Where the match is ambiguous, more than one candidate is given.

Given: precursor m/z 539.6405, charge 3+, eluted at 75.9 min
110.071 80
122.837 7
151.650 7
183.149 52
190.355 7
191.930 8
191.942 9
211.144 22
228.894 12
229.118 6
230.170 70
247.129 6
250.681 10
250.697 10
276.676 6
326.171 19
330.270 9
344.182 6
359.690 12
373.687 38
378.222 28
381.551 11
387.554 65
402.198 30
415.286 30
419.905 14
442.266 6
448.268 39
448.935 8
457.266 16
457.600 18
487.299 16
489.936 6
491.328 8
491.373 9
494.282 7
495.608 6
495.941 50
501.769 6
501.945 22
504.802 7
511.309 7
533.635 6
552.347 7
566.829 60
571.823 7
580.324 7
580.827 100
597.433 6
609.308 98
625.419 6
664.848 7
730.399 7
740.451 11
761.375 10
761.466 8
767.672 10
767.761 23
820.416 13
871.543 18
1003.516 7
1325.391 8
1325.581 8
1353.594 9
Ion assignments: y2 +DL (247.129), y4 +PI (457.266), y6 +GK[TMT6plex] (871.543), y7++ +H (504.802), b2 +[TMT6plex]-TY (494.282), b3 +D (609.308), b4++ +H (373.687), b5++ +G (402.198), b6++ +K[TMT6plex] (580.827), y2-H2O (229.118), b6-H2O++ (571.823), prec-H2O+++ (533.635), int. PID (326.171), int. HGK[TMT6plex] (552.347), int. GK[TMT6plex]PI (625.419), H immonium (110.071), cleaved tag (230.170)
Best match: [TMT6plex]-TYDHGK[TMT6plex]PIDL
Assignment confidence: confident, 98%
Competing matches: -
Mods: a TMT 6/10/11-plex tag on the N-terminus and a TMT 6/10/11-plex tag on K6
Monoisotopic mass: 1615.8976 Da
Explained intensity: 42%
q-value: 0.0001

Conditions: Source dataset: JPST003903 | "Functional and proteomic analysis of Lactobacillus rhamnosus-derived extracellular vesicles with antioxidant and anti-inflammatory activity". The sample was taken from Lacticaseibacillus rhamnosus. Experimental condition: strain: BS-Pro-8 (KCTC 15876BP); material: bacterial vesicles (extracellular vesicles and cell-derived vesicles, pooled); method: TMT 6-plex, nano-LC C18, Orbitrap Exploris 480; tmt channels: extracellular vesicles and cell-derived vesicles. Protease: trypsin. Fragmentation type: HCD.